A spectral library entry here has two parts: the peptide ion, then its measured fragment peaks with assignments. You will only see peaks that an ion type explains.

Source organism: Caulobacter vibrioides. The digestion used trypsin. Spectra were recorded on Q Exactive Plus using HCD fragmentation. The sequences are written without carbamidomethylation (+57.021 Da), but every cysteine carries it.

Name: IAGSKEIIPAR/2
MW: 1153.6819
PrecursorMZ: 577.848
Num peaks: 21
84.082 30 immonium K-NH3
86.097 100 immonium L/I
102.055 9 immonium E
112.087 9 immonium R-NH3
157.133 33 a2
175.119 58 y1
185.128 31 b2
216.134 9 int. SK
242.150 10 b3
326.181 11 y3-NH3
343.207 64 y3
413.762 10 y7²⁺
456.293 31 y4
485.789 36 y9²⁺
521.305 56 y10²⁺
568.841 8 p-H2O²⁺
569.376 47 y5
698.418 70 y6
826.514 12 y7
913.549 10 y8
970.561 30 y9
Posterior probability: 99%

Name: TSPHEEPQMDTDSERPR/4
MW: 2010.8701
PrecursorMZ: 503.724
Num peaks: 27
70.066 100 immonium P
74.061 49 a1
84.045 40 immonium E-H2O
101.071 14 immonium Q
102.055 9 immonium E
104.053 21 immonium M
110.072 36 immonium H
112.087 11 immonium R-NH3
161.092 55 a2
175.119 15 y1
189.087 30 b2
207.124 8 int. PH-CO
214.640 9 y3²⁺
217.082 6 int. DT
226.119 13 int. PQ
235.119 42 int. PH
267.109 12 int. HE
272.171 16 y2
322.677 49 y5²⁺
364.161 7 int. PHE
430.714 43 y7²⁺
488.228 27 y8²⁺
493.204 11 int. PHEE
553.748 31 y9²⁺
609.264 20 y10-NH3²⁺
627.323 6 y5-NH3
666.303 17 y11²⁺
Posterior probability: 99%

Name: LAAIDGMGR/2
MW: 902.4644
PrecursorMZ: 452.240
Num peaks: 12
86.097 100 immonium L/I
112.087 2 immonium R-NH3
157.134 45 a2
158.092 4 y1-NH3
175.119 14 y1
185.129 56 b2
256.165 13 b3
420.202 22 y4
535.229 21 y5
648.315 9 y6
719.346 17 y7
790.386 9 y8
Posterior probability: 99%

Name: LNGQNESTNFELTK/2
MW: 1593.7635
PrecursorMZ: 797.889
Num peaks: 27
120.081 9 immonium F
129.102 19 y1-H2O
130.087 6 y1-NH3
147.113 34 y1
172.071 6 int. NG
186.088 21 int. GQ
200.139 7 a2
211.108 29 b2-NH3
226.083 6 int. NE-H2O
228.134 58 b2
230.150 6 y2-H2O
244.092 11 int. NE
248.161 62 y2
285.155 42 b3
300.130 23 int. NGQ
361.245 42 y3
395.203 7 b4-H2O
396.188 6 b4-NH3
490.288 32 y4
637.357 9 y5
751.395 19 y6
852.446 43 y7
939.475 100 y8
1050.510 8 y9-H2O
1068.527 42 y9
1182.566 55 y10
1367.636 36 y12
Posterior probability: 99%